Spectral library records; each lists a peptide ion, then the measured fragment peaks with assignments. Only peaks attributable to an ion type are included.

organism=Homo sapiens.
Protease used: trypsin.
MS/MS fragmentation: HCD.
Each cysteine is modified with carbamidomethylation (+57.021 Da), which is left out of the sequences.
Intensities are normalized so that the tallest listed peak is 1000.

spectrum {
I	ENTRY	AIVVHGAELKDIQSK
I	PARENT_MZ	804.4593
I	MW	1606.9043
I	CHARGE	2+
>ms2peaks
101.071 (137) <immonium Q>
110.071 (488) <immonium H>
129.102 (311) <y1-H2O>
130.086 (47) <y1-NH3>
147.113 (123) <y1>
157.133 (233) <a2>
185.128 (728) <b2>
215.138 (62) <internal-EL-CO>
216.097 (46) <internal-QS>
216.133 (58) <y2-H2O>
234.144 (307) <y2>
237.133 (43) <internal-VH>
243.134 (50) <internal-EL>
284.196 (1000) <b3>
344.192 (129) <y3-H2O>
345.175 (82) <y3-NH3>
355.266 (46) <a4>
362.201 (69) <y3>
383.263 (173) <b4>
475.288 (268) <y4>
492.327 (202) <a5>
520.321 (328) <b5>
577.338 (79) <b6>
590.309 (156) <y5>
613.329 (971) <y11++>
648.380 (64) <b7>
662.862 (361) <y12++>
712.394 (149) <y13++>
712.895 (182) <y13++ isotope>
718.412 (77) <y6>
777.425 (81) <b8>
795.454 (43) <prec-H2O++>
831.486 (53) <y7>
890.508 (69) <b9>
1031.567 (46) <y9>
1088.590 (822) <y10>
1133.628 (86) <b11>
1225.648 (517) <y11>
1246.694 (84) <b12>
}
Confidence: confident, 99%

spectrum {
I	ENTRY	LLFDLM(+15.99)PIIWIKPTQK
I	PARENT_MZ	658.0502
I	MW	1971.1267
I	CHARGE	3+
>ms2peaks
101.071 (117) <immonium Q>
104.053 (113) <immonium M>
120.081 (445) <immonium F>
129.102 (331) <y1-H2O>
130.086 (79) <y1-NH3>
147.113 (149) <y1>
159.091 (89) <immonium W>
180.101 (112) <y3-NH3++>
183.149 (172) <internal-PI-CO>
199.180 (1000) <a2>
211.144 (127) <internal-PI>
227.175 (348) <b2>
229.117 (76) <internal-DL>
233.164 (103) <internal-LF-CO>
235.107 (41) <internal-FD-CO>
261.126 (78) <internal-LM(+15.99)>
261.157 (32) <internal-LF>
263.104 (128) <internal-FD>
300.170 (45) <internal-IW>
324.227 (97) <internal-PII>
358.178 (42) <internal-LM(+15.99)P>
376.188 (264) <internal-LFD>
455.262 (38) <y4-H2O>
473.271 (379) <y4>
507.310 (83) <y8++>
523.220 (180) <internal-FDLM(+15.99)>
584.343 (35) <b5-H2O>
601.365 (284) <y5>
612.378 (302) <y10++>
623.389 (93) <internal-PIIWI>
685.893 (45) <y11++>
714.452 (192) <y6>
873.481 (70) <y14++>
900.524 (236) <y7>
1013.609 (136) <y8>
1223.747 (370) <y10>
}
Confidence: confident, 99%

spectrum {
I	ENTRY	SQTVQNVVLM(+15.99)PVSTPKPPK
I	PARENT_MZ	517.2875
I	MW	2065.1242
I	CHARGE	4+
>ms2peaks
129.102 (149) <y1-H2O>
147.113 (146) <y1>
216.097 (216) <b2>
226.154 (177) <y2-H2O>
244.164 (64) <y2>
299.134 (138) <b3-H2O>
317.144 (116) <b3>
341.218 (472) <y3>
398.202 (189) <b4-H2O>
416.212 (66) <b4>
467.271 (73) <y9-NH3++>
475.784 (460) <y9++>
549.303 (268) <y10++>
566.364 (73) <y5>
605.842 (124) <y11++>
641.292 (135) <b6-NH3>
650.382 (66) <y6-NH3>
658.314 (285) <b6>
754.449 (332) <y7>
757.382 (154) <b7>
933.531 (664) <y9-NH3>
950.564 (1000) <y9>
}
Confidence: confident, 99%

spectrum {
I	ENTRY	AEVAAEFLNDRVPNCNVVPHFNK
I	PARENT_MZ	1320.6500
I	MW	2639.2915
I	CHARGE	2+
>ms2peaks
110.072 (44) <immonium H>
129.102 (31) <y1-H2O>
201.087 (42) <b2>
207.124 (50) <internal-PH-CO>
235.118 (304) <internal-PH>
257.138 (16) <internal-HF-CO>
261.156 (28) <y2>
285.134 (29) <internal-HF>
300.155 (40) <b3>
371.192 (34) <b4>
382.187 (77) <internal-PHF>
408.224 (188) <y3>
442.228 (25) <b5>
496.229 (82) <internal-PHFN>
545.282 (96) <y4>
571.272 (31) <b6>
625.308 (84) <y5-NH3>
642.335 (1000) <y5>
684.312 (16) <internal-PNCNVV>
718.340 (29) <b7>
741.402 (76) <y6>
790.907 (24) <y13++>
831.423 (22) <b8>
950.455 (29) <b17++>
1035.520 (39) <y17++>
1117.040 (76) <b20++>
1171.078 (17) <y20++>
1190.576 (46) <b21++>
1216.596 (57) <b11>
1220.611 (36) <y21++>
1247.596 (47) <b22++>
1287.668 (49) <a12>
1298.631 (17) <b12-NH3>
1311.654 (53) <prec-H2O++>
1312.142 (199) <prec-NH3++>
1315.660 (113) <b12>
1325.637 (86) <y11>
1580.808 (43) <y13>
1871.907 (33) <a17>
1899.898 (37) <b17>
1970.970 (120) <a18>
1981.944 (26) <b18-NH3>
1998.965 (281) <b18>
}
Confidence: confident, 99%

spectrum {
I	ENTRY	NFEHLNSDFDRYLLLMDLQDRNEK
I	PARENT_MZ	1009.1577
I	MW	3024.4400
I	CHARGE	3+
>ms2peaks
110.072 (907) <immonium H>
120.081 (857) <immonium F>
129.103 (460) <y1-H2O>
130.086 (358) <y1-NH3>
136.076 (305) <immonium Y>
147.113 (557) <y1>
234.124 (550) <a2>
245.093 (184) <b2-NH3>
262.119 (417) <b2>
267.110 (217) <internal-EH>
380.196 (183) <internal-EHL>
391.162 (247) <b3>
528.221 (462) <b4>
546.300 (540) <y4>
613.309 (184) <a5>
641.312 (302) <b5>
826.381 (351) <b13++>
879.104 (552) <y21+++>
882.917 (278) <b14++>
883.416 (342) <b14++ isotope>
902.470 (504) <y7>
903.983 (180) <y14++>
904.479 (270) <y14++ isotope>
922.117 (219) <y22+++>
939.465 (306) <b15++>
1003.481 (1000) <prec-NH3+++>
1035.030 (389) <y16++>
1062.496 (210) <b17++>
1148.535 (328) <y9>
1193.081 (522) <y19++>
}
Confidence: confident, 99%